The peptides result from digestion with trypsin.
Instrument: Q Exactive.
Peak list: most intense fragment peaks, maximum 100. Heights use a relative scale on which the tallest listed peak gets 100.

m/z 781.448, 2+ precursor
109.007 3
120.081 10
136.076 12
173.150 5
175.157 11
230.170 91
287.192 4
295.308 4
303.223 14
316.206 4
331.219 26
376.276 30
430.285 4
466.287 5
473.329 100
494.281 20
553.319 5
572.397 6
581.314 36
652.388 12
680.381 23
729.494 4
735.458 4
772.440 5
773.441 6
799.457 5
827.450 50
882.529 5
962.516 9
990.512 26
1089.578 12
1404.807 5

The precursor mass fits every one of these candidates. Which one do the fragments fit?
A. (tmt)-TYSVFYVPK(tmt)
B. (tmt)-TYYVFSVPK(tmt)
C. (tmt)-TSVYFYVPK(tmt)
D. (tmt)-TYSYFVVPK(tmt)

A, which is (tmt)-TYSVFYVPK(tmt).

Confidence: confident
Ions assigned:
120.081  imm(F)
136.076  imm(Y)
230.170  cleaved tag
303.223  a1
331.219  b1
376.276  y1
466.287  a2
473.329  y2
494.281  b2
553.319  a3
572.397  y3
581.314  b3
652.388  a4
680.381  b4
735.458  y4
799.457  a5
827.450  b5
882.529  y5
962.516  a6
990.512  b6
1089.578  b7